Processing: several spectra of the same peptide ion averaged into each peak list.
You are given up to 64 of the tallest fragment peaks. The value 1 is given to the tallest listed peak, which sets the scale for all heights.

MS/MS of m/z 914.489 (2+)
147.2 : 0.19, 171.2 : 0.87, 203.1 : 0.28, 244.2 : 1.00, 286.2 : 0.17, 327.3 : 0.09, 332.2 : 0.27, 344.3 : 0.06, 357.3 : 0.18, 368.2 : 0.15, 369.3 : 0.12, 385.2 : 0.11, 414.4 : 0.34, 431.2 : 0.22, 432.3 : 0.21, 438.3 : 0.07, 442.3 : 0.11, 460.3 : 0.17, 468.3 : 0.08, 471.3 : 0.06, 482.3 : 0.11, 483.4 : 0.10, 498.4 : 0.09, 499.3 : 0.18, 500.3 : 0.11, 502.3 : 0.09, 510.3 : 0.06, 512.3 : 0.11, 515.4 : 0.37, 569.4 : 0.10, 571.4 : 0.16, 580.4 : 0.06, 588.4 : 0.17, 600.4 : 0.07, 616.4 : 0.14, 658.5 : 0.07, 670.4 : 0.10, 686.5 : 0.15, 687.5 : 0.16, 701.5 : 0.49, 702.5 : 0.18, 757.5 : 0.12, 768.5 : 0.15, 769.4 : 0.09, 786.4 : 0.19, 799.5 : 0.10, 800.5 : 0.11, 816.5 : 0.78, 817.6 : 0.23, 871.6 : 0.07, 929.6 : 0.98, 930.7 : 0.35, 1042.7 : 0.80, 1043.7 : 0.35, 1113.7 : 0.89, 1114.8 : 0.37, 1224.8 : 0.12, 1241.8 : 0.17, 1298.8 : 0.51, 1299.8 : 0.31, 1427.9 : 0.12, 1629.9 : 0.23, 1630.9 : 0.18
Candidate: VVSDEGQALIDSVTGLPK
P(correct): 0.99
Runners-up: none
Formula: C79H134N20O29 | Intensity explained: 75% | Bond coverage: 15 of 17 | Residues whose order the peaks leave open: S12-V13
Peaks accounted for:
147.2 : 0.19 y1, 171.2 : 0.87 a2, 203.1 : 0.28 unassigned, 244.2 : 1.00 y2, 286.2 : 0.17 b3, 327.3 : 0.09 unassigned, 332.2 : 0.27 unassigned, 344.3 : 0.06 unassigned, 357.3 : 0.18 y3, 368.2 : 0.15 unassigned, 369.3 : 0.12 unassigned, 385.2 : 0.11 unassigned, 414.4 : 0.34 y4, 431.2 : 0.22 unassigned, 432.3 : 0.21 unassigned, 438.3 : 0.07 unassigned, 442.3 : 0.11 unassigned, 460.3 : 0.17 unassigned, 468.3 : 0.08 unassigned, 471.3 : 0.06 unassigned, 482.3 : 0.11 unassigned, 483.4 : 0.10 unassigned, 498.4 : 0.09 y5-NH3, 499.3 : 0.18 unassigned, 500.3 : 0.11 unassigned, 502.3 : 0.09 a5, 510.3 : 0.06 unassigned, 512.3 : 0.11 b5-H2O, 515.4 : 0.37 y5, 569.4 : 0.10 b6-H2O, 571.4 : 0.16 unassigned, 580.4 : 0.06 unassigned, 588.4 : 0.17 unassigned, 600.4 : 0.07 unassigned, 616.4 : 0.14 unassigned, 658.5 : 0.07 unassigned, 670.4 : 0.10 unassigned, 686.5 : 0.15 unassigned, 687.5 : 0.16 a7, 701.5 : 0.49 y7, 702.5 : 0.18 y7 isotope, 757.5 : 0.12 unassigned, 768.5 : 0.15 b8-H2O, 769.4 : 0.09 unassigned, 786.4 : 0.19 b8, 799.5 : 0.10 y8-NH3, 800.5 : 0.11 unassigned, 816.5 : 0.78 y8, 817.6 : 0.23 y8 isotope, 871.6 : 0.07 a9, 929.6 : 0.98 y9, 930.7 : 0.35 y9 isotope, 1042.7 : 0.80 y10, 1043.7 : 0.35 y10 isotope, 1113.7 : 0.89 y11, 1114.8 : 0.37 y11 isotope, 1224.8 : 0.12 y12-NH3, 1241.8 : 0.17 y12, 1298.8 : 0.51 y13, 1299.8 : 0.31 y13 isotope, 1427.9 : 0.12 y14, 1629.9 : 0.23 y16, 1630.9 : 0.18 y16 isotope

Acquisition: This sample is of Zea mays origin. Fragmentation method: HCD. Fragment masses are of low resolution, good to about 0.5 m/z.